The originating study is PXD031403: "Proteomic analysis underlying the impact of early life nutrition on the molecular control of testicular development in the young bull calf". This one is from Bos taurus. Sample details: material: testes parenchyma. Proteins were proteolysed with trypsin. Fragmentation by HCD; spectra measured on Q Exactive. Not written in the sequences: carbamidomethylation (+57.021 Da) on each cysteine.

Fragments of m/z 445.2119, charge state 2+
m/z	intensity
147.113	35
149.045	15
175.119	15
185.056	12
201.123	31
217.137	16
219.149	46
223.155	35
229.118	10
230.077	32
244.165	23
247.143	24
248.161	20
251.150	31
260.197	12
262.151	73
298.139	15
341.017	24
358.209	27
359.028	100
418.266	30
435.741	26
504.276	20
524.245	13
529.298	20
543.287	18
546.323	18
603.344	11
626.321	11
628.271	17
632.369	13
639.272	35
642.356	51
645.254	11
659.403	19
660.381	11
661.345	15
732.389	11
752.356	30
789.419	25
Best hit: HLDFDSR [firm, 99%]
Modifications: none; Calculated mass: 888.4090 Da; Precursor mass error: +0.3 ppm; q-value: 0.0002; Protein match: Cullin 7 (CUL7, E1BK00); Protein's organism: Bos taurus; Observed mass: 888.409 Da
Fragment assignments: [(262.151, "y(2)"), (639.272, "y(5)"), (223.155, "a(2)"), (251.150, "b(2)"), (752.356, "y(6)"), (628.271, "b(5)"), (175.119, "y(1)"), (524.245, "y(4)")]